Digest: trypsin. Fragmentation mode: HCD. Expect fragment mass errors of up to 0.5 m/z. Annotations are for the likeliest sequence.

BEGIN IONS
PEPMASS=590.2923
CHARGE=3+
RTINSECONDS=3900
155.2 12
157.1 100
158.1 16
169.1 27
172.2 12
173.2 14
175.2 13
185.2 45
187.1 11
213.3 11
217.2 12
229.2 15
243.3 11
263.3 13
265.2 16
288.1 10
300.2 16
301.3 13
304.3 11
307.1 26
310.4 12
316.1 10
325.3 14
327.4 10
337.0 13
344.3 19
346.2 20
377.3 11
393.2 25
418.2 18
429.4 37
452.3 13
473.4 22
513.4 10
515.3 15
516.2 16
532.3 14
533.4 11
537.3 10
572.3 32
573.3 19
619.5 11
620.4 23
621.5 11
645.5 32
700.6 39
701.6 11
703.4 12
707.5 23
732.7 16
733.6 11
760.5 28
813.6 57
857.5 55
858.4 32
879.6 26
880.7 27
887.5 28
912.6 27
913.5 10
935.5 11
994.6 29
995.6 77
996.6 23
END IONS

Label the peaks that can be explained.
175.2 y1 +R; 418.2 y4 +AGD; 533.4 y5 +D; 703.4 y7 +LG; 760.5 y8 +G; 857.5 y9 +P; 429.4 y9^2+; 645.5 y13^2+; 537.3 b5; 700.6 b6 +Y; 813.6 b7 +I; 912.6 b8 +V; 515.3 y5-H2O; 325.3 b3-H2O; 701.6 b6 M+1; 858.4 y9 M+1; 913.5 b8 M+1

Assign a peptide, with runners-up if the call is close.
LNDHGYIVPGLGDAGDR - 99%

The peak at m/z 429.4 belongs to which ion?
The identity of the m/z 429.4 peak is y9^2+: the last 9 residues (PGLGDAGDR), charge 2+.

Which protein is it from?
Uracil phosphoribosyltransferase (upp, Q9RU32), residues 189 to 205.

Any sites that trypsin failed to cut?
It has none.